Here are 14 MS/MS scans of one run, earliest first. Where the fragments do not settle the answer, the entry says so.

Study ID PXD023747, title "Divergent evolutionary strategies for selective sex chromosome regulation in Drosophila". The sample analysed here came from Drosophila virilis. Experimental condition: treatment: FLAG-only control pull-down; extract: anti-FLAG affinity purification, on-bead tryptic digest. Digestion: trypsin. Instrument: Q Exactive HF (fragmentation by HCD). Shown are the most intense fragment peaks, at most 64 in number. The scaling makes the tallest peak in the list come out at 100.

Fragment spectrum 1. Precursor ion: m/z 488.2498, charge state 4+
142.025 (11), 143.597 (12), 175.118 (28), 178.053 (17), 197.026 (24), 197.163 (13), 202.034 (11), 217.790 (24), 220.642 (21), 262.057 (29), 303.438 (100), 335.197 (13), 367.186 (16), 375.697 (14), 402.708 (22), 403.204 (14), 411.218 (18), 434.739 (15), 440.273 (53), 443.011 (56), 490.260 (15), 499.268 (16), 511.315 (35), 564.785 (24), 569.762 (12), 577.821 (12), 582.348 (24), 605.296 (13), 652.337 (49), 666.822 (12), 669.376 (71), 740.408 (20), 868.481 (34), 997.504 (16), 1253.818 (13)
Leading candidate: KLDHQQAMEGAASAAHKR with an M+1 precursor
Confidence in the match: 99%
Not ruled out: none in contention
Matched peaks:
142.025 11 none
143.597 12 y2-NH3++
175.118 28 y1+
178.053 17 none
197.026 24 none
197.163 13 none
202.034 11 none
217.790 24 none
220.642 21 y3++
262.057 29 none
303.438 100 none
335.197 13 y6++
367.186 16 b6-NH3++
375.697 14 b6++
402.708 22 b7-NH3++
403.204 14 none
411.218 18 b7++
434.739 15 y9++
440.273 53 y3+
443.011 56 none
490.260 15 y10-H2O++
499.268 16 y10++
511.315 35 y4+
564.785 24 y11++
569.762 12 b10++
577.821 12 none
582.348 24 y5+
605.296 13 b11++
652.337 49 none
666.822 12 none
669.376 71 y6+
740.408 20 y7+
868.481 34 y9+
997.504 16 y10+
1253.818 13 none

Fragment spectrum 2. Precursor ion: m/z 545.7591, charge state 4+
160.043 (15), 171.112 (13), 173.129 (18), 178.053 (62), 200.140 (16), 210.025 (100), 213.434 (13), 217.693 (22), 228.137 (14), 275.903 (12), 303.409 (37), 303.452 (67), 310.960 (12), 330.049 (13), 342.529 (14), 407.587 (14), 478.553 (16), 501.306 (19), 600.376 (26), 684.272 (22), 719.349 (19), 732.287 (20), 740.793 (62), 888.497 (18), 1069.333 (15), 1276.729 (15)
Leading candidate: SKTLAVVNEMC(cam)EMKHC(cam)NK with an M+1 precursor
Confidence in the match: 60%
Not ruled out: none in contention
Matched peaks:
160.043 15 none
171.112 13 none
173.129 18 none
178.053 62 none
200.140 16 none
210.025 100 none
213.434 13 none
217.693 22 none
228.137 14 none
275.903 12 none
303.409 37 none
303.452 67 none
310.960 12 none
330.049 13 none
342.529 14 none
407.587 14 none
478.553 16 none
501.306 19 b5+
600.376 26 b6+
684.272 22 none
719.349 19 none
732.287 20 y11-NH3++
740.793 62 y11++
888.497 18 none
1069.333 15 none
1276.729 15 none

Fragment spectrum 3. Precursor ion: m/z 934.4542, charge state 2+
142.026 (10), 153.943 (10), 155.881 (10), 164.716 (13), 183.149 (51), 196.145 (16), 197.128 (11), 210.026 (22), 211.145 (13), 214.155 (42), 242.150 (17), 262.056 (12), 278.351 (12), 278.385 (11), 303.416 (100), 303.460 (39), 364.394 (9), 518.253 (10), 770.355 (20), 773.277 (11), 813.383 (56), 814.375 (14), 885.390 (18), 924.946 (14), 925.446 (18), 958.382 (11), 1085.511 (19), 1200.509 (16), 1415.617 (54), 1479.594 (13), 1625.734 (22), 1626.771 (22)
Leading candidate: QLPISQDSLDSSSSSSTK with an M+1 precursor
Confidence in the match: 90%
Not ruled out: none in contention
Matched peaks:
142.026 10 none
153.943 10 none
155.881 10 none
164.716 13 none
183.149 51 LP-CO internal
196.145 16 none
197.128 11 none
210.026 22 none
211.145 13 LP internal
214.155 42 a2+
242.150 17 b2+
262.056 12 none
278.351 12 none
278.385 11 none
303.416 100 none
303.460 39 none
364.394 9 none
518.253 10 none
770.355 20 y8+
773.277 11 none
813.383 56 y16++
814.375 14 none
885.390 18 y9+
924.946 14 precursor-H2O++
925.446 18 precursor-NH3++
958.382 11 none
1085.511 19 y11+
1200.509 16 y12+
1415.617 54 y14+
1479.594 13 none
1625.734 22 y16+
1626.771 22 none

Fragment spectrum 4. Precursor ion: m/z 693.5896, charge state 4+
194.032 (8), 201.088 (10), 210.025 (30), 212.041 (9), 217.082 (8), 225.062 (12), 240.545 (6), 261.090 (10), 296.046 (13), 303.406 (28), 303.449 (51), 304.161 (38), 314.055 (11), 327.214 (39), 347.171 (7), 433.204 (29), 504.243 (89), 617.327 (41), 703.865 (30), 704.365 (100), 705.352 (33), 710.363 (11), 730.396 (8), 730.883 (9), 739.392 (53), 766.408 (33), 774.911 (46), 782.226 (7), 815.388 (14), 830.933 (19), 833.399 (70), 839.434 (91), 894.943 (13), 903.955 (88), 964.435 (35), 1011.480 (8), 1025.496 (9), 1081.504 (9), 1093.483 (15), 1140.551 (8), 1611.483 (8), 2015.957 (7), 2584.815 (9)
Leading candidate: LGRPPKVNAQESEAAEEMESLAEER with an M+1 precursor
Confidence in the match: 99%
Not ruled out: none in contention
Matched peaks:
194.032 8 none
201.088 10 EA internal
210.025 30 none
212.041 9 none
217.082 8 ES internal
225.062 12 none
240.545 6 none
261.090 10 EM internal
296.046 13 none
303.406 28 none
303.449 51 none
304.161 38 y2+
314.055 11 none
327.214 39 b3+
347.171 7 none
433.204 29 y3+
504.243 89 y4+
617.327 41 y5+
703.865 30 none
704.365 100 y6+
705.352 33 none
710.363 11 none
730.396 8 b14-H2O++
730.883 9 b14-NH3++
739.392 53 b14++
766.408 33 none
774.911 46 b15++
782.226 7 none
815.388 14 y22+++
830.933 19 none
833.399 70 y7+
839.434 91 b16++
894.943 13 b17-H2O++
903.955 88 b17++
964.435 35 y8+
1011.480 8 none
1025.496 9 none
1081.504 9 none
1093.483 15 y9+
1140.551 8 none
1611.483 8 none
2015.957 7 none
2584.815 9 none

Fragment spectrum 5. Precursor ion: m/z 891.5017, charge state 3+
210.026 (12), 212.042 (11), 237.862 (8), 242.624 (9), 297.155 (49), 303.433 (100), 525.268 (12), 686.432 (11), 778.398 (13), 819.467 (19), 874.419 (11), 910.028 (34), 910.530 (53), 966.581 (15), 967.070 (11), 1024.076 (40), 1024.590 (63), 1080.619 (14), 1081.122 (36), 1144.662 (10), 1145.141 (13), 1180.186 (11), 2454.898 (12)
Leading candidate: DVPAQIDLPVTQRQPLVDKPAEIK with an M+2 precursor
Confidence in the match: 90%
Not ruled out: none in contention
Matched peaks:
210.026 12 none
212.042 11 none
237.862 8 none
242.624 9 none
297.155 49 PAQ internal
303.433 100 none
525.268 12 PAQID internal
686.432 11 none
778.398 13 none
819.467 19 y22+++
874.419 11 none
910.028 34 y16++
910.530 53 y16++ isotope
966.581 15 y17++
967.070 11 none
1024.076 40 y18++
1024.590 63 none
1080.619 14 y19++
1081.122 36 y19++ isotope
1144.662 10 y20++
1145.141 13 none
1180.186 11 y21++
2454.898 12 none

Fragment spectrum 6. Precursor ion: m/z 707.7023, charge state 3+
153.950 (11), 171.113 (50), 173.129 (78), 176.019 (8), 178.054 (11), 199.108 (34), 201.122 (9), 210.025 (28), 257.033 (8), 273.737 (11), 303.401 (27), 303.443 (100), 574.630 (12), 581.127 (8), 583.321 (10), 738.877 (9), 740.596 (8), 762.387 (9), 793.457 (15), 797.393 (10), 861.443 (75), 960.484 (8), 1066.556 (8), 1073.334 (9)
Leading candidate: SLPTPTSELEASNPLHDIAK with an M+1 precursor
Confidence in the match: 90%
Not ruled out: none in contention
Matched peaks:
153.950 11 none
171.113 50 none
173.129 78 a2+
176.019 8 none
178.054 11 none
199.108 34 none
201.122 9 b2+
210.025 28 none
257.033 8 none
273.737 11 none
303.401 27 none
303.443 100 none
574.630 12 none
581.127 8 none
583.321 10 y5+
738.877 9 none
740.596 8 none
762.387 9 y14++
793.457 15 y7+
797.393 10 none
861.443 75 y16++
960.484 8 y18++
1066.556 8 none
1073.334 9 none

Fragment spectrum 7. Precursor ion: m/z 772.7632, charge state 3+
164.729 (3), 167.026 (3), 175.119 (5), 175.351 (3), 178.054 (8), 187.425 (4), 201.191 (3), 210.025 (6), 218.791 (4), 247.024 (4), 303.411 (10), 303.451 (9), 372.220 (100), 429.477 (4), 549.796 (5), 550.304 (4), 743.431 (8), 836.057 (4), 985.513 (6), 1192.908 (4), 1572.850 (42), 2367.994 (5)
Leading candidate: SSVRVPTGSNLVFIDPMALRR with an M+1 precursor
Confidence in the match: 60%
Not ruled out: none in contention
Matched peaks:
164.729 3 none
167.026 3 none
175.119 5 y1+
175.351 3 none
178.054 8 none
187.425 4 none
201.191 3 none
210.025 6 none
218.791 4 none
247.024 4 none
303.411 10 none
303.451 9 none
372.220 100 y6++
429.477 4 none
549.796 5 b11++
550.304 4 none
743.431 8 y6+
836.057 4 none
985.513 6 b10+
1192.908 4 none
1572.850 42 b15+
2367.994 5 none

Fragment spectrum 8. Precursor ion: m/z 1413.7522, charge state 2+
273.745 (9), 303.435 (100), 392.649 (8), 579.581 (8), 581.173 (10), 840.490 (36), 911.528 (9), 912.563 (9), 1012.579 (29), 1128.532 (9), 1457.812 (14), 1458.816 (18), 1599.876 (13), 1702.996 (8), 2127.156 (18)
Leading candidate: IDSNAPTPTSQLAASASTVTAPIIEVNR with an M+2 precursor
Confidence in the match: 55%
Not ruled out: none in contention
Matched peaks:
273.745 9 none
303.435 100 none
392.649 8 none
579.581 8 none
581.173 10 none
840.490 36 y7+
911.528 9 y8+
912.563 9 none
1012.579 29 y9+
1128.532 9 none
1457.812 14 y14+
1458.816 18 y14+ isotope
1599.876 13 y16+
1702.996 8 none
2127.156 18 none

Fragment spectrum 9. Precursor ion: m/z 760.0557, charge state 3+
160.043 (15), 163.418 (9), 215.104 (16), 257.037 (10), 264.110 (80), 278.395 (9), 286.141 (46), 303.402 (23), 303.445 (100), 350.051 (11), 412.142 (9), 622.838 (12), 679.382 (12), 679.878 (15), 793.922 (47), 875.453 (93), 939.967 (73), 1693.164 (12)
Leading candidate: VDALEYNDINAEVRGVLSSGR with an M+1 precursor
Confidence in the match: 90%
Not ruled out: none in contention
Matched peaks:
160.043 15 none
163.418 9 none
215.104 16 b2+
257.037 10 none
264.110 80 none
278.395 9 none
286.141 46 b3+
303.402 23 none
303.445 100 none
350.051 11 none
412.142 9 none
622.838 12 y12++
679.382 12 y13++
679.878 15 y13++ isotope
793.922 47 y15++
875.453 93 y16++
939.967 73 y17++
1693.164 12 none

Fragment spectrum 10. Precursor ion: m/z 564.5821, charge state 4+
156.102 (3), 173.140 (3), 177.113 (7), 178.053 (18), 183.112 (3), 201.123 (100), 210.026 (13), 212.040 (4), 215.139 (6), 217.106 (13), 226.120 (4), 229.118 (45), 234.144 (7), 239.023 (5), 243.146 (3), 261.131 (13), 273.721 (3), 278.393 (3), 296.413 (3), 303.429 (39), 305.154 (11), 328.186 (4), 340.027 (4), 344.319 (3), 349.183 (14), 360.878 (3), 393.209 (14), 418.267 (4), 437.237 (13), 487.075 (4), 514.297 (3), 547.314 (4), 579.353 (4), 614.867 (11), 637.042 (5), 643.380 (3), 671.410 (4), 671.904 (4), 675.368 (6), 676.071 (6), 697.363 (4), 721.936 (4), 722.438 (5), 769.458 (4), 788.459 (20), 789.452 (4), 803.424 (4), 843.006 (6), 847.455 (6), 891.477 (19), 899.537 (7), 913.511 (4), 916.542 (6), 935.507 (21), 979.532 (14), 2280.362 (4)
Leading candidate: DLVEINKTLALQKLQELASK with an M+1 precursor
Confidence in the match: 99%
Not ruled out: none in contention
Matched peaks:
156.102 3 none
173.140 3 none
177.113 7 none
178.053 18 none
183.112 3 none
201.123 100 a2+
210.026 13 none
212.040 4 none
215.139 6 TL internal
217.106 13 none
226.120 4 none
229.118 45 b2+
234.144 7 y2+
239.023 5 none
243.146 3 NK internal
261.131 13 none
273.721 3 none
278.393 3 none
296.413 3 none
303.429 39 none
305.154 11 none
328.186 4 b3+
340.027 4 none
344.319 3 none
349.183 14 none
360.878 3 none
393.209 14 none
418.267 4 y4+
437.237 13 none
487.075 4 none
514.297 3 y9-NH3++
547.314 4 y5+
579.353 4 y10++
614.867 11 y11++
637.042 5 none
643.380 3 none
671.410 4 y12++
671.904 4 none
675.368 6 y6+
676.071 6 y18+++
697.363 4 none
721.936 4 y13++
722.438 5 y13++ isotope
769.458 4 none
788.459 20 y7+
789.452 4 none
803.424 4 none
843.006 6 y15++
847.455 6 none
891.477 19 none
899.537 7 y16++
913.511 4 b8+
916.542 6 y8+
935.507 21 none
979.532 14 none
2280.362 4 none

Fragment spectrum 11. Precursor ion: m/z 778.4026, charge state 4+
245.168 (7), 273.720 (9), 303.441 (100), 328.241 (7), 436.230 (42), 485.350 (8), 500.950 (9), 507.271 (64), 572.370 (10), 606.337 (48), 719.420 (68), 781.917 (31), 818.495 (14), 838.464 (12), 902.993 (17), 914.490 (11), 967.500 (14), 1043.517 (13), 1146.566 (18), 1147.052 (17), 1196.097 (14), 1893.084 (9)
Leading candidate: KITAFVPRDGSLNYIEENDEVLVAGFGR with an M+1 precursor
Confidence in the match: 80%
Not ruled out: KITAFVPRDGSLNYIEEN(deam)DEVLVAGFGR, probability 10%
Matched peaks for the leading candidate:
245.168 7 none
273.720 9 none
303.441 100 none
328.241 7 none
436.230 42 y4+
485.350 8 none
500.950 9 none
507.271 64 y5+
572.370 10 none
606.337 48 y6+
719.420 68 y7+
781.917 31 b14++
818.495 14 y8+
838.464 12 b15++
902.993 17 b16++
914.490 11 none
967.500 14 b17++
1043.517 13 none
1146.566 18 b20++
1147.052 17 none
1196.097 14 b21++
1893.084 9 none

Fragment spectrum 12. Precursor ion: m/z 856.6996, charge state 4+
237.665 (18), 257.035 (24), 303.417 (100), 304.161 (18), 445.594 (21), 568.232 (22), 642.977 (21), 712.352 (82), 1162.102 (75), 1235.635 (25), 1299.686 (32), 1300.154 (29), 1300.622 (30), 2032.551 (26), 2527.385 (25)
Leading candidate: NIPTRLFELSPELRDPLMAEFQIPMHATR with an M+1 precursor
Confidence in the match: 60%
Not ruled out: none in contention
Matched peaks:
237.665 18 none
257.035 24 none
303.417 100 none
304.161 18 none
445.594 21 none
568.232 22 none
642.977 21 none
712.352 82 y6+
1162.102 75 b20++
1235.635 25 b21++
1299.686 32 none
1300.154 29 none
1300.622 30 none
2032.551 26 none
2527.385 25 none

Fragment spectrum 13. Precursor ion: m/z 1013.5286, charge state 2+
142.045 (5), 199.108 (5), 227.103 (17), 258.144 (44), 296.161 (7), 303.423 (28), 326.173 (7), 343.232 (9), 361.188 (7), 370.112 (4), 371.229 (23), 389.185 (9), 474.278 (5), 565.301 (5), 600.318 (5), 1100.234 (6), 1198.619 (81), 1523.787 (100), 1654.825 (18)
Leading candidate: SGLIMPEVPVVVENAWER with an M+1 precursor
Confidence in the match: 60%
Not ruled out: none in contention
Matched peaks:
142.045 5 none
199.108 5 PE-CO internal
227.103 17 PE internal
258.144 44 b3+
296.161 7 none
303.423 28 none
326.173 7 PEV internal
343.232 9 a4+
361.188 7 none
370.112 4 none
371.229 23 b4+
389.185 9 none
474.278 5 none
565.301 5 none
600.318 5 none
1100.234 6 none
1198.619 81 y10+
1523.787 100 y13+
1654.825 18 y14+

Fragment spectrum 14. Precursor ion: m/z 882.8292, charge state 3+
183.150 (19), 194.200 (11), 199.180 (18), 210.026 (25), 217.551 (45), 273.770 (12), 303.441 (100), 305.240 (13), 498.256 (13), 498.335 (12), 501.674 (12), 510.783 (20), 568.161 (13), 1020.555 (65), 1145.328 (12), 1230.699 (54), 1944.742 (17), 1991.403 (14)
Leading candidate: LLLSALQLVDEGYPIPLQGELHAR with an M+1 precursor
Confidence in the match: 60%
Not ruled out: none in contention
Matched peaks:
183.150 19 none
194.200 11 none
199.180 18 a2+
210.026 25 none
217.551 45 none
273.770 12 none
303.441 100 none
305.240 13 none
498.256 13 none
498.335 12 b5+
501.674 12 none
510.783 20 y9++
568.161 13 none
1020.555 65 y9+
1145.328 12 none
1230.699 54 y11+
1944.742 17 none
1991.403 14 none